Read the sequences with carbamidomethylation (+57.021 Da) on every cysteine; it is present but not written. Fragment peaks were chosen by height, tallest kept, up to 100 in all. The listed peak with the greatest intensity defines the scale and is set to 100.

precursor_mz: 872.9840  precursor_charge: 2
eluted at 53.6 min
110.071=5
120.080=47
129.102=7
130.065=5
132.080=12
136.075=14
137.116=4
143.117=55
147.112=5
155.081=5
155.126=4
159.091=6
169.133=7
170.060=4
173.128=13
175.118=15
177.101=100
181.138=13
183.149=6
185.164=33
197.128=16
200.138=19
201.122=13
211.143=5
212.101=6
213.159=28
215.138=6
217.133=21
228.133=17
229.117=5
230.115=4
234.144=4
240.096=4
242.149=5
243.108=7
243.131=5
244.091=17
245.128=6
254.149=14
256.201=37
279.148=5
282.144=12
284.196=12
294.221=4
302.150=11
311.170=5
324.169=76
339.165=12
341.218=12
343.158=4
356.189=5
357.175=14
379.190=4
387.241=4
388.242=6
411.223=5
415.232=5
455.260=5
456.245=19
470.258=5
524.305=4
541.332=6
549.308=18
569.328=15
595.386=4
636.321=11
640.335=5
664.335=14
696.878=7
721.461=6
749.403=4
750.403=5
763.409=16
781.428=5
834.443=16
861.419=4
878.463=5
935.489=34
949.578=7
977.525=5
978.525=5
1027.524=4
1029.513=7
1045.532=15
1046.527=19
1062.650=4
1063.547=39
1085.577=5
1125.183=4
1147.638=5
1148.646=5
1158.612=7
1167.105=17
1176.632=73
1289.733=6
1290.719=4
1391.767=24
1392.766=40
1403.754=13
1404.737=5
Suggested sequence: LVQN(+0.98)IIQTAVDQFVR
Estimated probability: 95%
Other candidates: none close
Modifications: deamidation on N4; Monoisotopic mass: 1743.9519 Da; Share of listed intensity explained: 35%; Cleavages seen: 11 of 14; From protein: A-kinase anchor protein 12 (AKAP12, Q02952); Position in protein: 1549-1563; Measured neutral mass: 1743.953 Da; Order not shown by the fragments: L1-V2, Q12-V14
Annotated peaks: 175.118 y1 | 549.308 y4 | 664.335 y5 | 763.409 y6 | 834.443 y7 | 935.489 y8 | 1063.547 y9 | 1176.632 y10 | 1289.733 y11 | 1404.737 y12 | 213.159 b2 | 341.218 b3 | 456.245 b4 | 569.328 b5 | 1045.532 y9-H2O | 1046.527 y9-NH3 | 1158.612 y10-H2O | 185.164 a2 | 541.332 a5 | 343.158 internal-VQN(+0.98) | 357.175 internal-QN(+0.98)I | 470.258 internal-QN(+0.98)II | 120.080 Imm-F

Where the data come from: The sample was taken from Homo sapiens. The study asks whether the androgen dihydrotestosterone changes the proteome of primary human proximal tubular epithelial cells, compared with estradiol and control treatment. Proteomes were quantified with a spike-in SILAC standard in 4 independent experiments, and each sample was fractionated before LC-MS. Conditions of this sample: material: primary proximal tubular epithelial cells; method: SILAC spike-in (heavy reference), Q Exactive. Precursors were fragmented using HCD.